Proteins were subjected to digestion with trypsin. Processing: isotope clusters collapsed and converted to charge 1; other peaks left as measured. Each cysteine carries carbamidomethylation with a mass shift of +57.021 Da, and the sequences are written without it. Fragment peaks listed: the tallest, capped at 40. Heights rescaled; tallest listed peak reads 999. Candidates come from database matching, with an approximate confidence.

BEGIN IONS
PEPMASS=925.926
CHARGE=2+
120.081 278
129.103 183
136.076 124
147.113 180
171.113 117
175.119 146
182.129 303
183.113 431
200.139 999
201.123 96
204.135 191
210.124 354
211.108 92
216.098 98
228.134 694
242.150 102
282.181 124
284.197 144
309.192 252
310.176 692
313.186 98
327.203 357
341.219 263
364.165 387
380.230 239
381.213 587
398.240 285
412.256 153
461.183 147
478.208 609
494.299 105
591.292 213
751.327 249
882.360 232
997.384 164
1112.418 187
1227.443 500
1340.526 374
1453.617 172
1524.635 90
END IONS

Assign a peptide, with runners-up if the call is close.
QVVALIDDDMCINCGK
Confidence in the match: 0.99

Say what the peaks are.
y1 147.113, y2 204.135, y3 364.165, y4 478.208, y5 591.292, y6 751.327, y7 882.360, y8 997.384, y9 1112.418, y10 1227.443, y11 1340.526, y12 1453.617, b2 228.134, b3 327.203, b4 398.240, y1-18 129.103, y4-17 461.183, b2-18 210.124, b2-17 211.108, b3-18 309.192, b3-17 310.176, b4-18 380.230, b4-17 381.213, b5-17 494.299, a2 200.139, int. VA 171.113, int. VAL 284.197

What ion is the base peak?
Assignment for m/z 200.139: a2, i.e. the first 2 residues (QV), charge 1+, minus CO.

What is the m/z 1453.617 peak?
m/z: 1453.617 | Ion: y12 | Description: the last 12 residues (LIDDDMCINCGK), charge 1+